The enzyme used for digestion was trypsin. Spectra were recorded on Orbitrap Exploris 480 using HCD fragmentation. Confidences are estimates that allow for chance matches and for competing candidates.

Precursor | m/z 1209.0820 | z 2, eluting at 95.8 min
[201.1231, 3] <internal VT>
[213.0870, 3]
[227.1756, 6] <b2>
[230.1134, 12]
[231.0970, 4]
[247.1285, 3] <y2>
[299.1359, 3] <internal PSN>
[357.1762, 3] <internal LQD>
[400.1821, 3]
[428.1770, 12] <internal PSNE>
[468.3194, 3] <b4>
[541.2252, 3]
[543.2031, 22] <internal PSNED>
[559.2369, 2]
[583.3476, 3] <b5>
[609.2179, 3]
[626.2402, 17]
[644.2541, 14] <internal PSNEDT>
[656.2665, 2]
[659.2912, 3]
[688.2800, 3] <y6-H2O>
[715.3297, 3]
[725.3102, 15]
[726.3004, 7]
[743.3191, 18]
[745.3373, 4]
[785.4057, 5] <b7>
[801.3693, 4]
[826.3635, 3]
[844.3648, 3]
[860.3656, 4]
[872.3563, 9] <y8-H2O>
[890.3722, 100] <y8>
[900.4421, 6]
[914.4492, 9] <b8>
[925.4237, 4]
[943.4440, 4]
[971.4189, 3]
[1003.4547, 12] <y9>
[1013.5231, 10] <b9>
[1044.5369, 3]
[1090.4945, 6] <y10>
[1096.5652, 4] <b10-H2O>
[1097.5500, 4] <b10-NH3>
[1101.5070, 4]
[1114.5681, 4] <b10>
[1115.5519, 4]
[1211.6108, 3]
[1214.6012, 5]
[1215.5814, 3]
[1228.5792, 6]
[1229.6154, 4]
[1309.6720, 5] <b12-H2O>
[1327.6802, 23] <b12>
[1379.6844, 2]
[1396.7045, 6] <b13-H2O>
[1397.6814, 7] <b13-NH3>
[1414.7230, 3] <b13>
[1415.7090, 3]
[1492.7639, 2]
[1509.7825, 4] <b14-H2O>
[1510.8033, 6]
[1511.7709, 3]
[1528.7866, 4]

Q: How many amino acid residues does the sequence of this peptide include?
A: Its length is 22 residues.

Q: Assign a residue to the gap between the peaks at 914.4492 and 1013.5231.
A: The observed gap, 99.0739, agrees with the residue mass of valine (V), 99.0684.

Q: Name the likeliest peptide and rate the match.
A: IILQDSDEVTNVSLPSNEDTVE (99%)

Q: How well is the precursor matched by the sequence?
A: The deviation from the calculated m/z of 1209.0819 is +0.1 ppm.